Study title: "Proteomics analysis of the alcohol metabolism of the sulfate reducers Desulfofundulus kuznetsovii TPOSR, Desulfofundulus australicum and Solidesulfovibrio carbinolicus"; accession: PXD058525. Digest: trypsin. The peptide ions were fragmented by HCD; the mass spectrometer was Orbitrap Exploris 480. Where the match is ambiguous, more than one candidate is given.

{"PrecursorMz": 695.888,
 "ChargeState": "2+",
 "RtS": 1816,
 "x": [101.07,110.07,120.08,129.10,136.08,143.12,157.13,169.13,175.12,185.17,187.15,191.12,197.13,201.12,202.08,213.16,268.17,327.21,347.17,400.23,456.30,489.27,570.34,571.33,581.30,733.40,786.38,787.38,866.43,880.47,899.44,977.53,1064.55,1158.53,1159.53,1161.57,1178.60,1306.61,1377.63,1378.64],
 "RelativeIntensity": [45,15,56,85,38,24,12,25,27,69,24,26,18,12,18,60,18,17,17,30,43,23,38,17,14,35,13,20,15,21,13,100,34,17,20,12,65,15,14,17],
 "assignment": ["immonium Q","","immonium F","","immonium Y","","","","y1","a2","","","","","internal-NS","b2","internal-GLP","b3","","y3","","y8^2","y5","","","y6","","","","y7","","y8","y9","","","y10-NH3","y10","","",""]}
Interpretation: LVNSPFYGLPQR - good
Modifications: none | Chemical formula: C65H99N17O17 | Observed mass: 1389.761 Da | Residues the ladder does not order: L1-V2, G8-L9, P10-Q11